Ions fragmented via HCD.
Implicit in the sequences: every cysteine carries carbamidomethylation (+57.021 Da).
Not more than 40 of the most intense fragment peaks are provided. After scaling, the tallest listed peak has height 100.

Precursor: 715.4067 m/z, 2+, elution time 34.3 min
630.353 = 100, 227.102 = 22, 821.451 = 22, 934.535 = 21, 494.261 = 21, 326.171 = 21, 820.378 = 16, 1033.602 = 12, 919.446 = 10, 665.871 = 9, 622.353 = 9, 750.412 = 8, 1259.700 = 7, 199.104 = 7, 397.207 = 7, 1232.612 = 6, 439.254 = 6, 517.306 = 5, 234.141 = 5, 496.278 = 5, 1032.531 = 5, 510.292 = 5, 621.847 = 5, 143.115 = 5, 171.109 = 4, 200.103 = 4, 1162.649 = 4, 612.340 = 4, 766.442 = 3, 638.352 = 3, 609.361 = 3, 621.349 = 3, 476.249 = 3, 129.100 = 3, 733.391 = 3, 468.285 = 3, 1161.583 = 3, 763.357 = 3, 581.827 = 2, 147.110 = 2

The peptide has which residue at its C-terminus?
Lysine, i.e. K.

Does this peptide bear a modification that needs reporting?
No modifications to list.

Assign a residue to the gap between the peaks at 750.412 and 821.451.
Gap 71.039: alanine (A), residue mass 71.037.

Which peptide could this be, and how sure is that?
VAPEVLAQKPYSK 99%

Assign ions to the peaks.
200.103 [internal AQ], 227.102 [internal PE], 326.171 [internal PEV], 397.207 [b4], 439.254 [internal PEVL], 468.285 [a5], 476.249 [y4-H2O], 494.261 [y4], 496.278 [b5], 510.292 [internal PEVLA], 517.306 [b10^2+], 581.827 [y10^2+], 609.361 [b6], 621.349 [y11-H2O^2+], 621.847 [y11-H2O^2+ isotope], 622.353 [y5], 630.353 [y11^2+], 638.352 [internal PEVLAQ], 665.871 [y12^2+], 733.391 [y6-NH3], 750.412 [y6], 821.451 [y7], 934.535 [y8], 1033.602 [b10], 1162.649 [y10], 1259.700 [y11]

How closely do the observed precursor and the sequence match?
The calculated m/z is 715.4061, so the error is +0.8 ppm.